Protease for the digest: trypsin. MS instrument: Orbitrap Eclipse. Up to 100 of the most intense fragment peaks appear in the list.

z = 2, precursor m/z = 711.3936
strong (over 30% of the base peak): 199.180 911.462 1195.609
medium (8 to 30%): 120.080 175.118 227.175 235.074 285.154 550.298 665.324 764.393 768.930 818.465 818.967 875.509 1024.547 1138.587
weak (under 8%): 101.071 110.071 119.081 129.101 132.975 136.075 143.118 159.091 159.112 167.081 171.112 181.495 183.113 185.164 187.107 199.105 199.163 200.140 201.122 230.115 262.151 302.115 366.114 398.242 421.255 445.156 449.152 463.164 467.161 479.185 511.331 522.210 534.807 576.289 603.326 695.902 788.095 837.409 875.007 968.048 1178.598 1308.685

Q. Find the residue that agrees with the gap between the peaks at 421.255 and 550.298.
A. Between the peaks lies a gap of 129.043, matching glutamate (E), for which the residue mass is 129.043.

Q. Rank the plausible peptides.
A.
1) IIGNLFVDEFVR (confident, 99%)

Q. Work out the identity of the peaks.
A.
y(10) 1195.609
y(7) 911.462
a(2) 199.180
immonium F 120.080
y(6) 764.393
y(5) 665.324
y(8) 1024.547
y(4) 550.298
int(IGN) 285.154
b(2) 227.175
y(1) 175.118
y(9) 1138.587
b(4) 398.242
y(11) 1308.685
y(3) 421.255
int(IG) 171.112
int(IG-CO) 143.118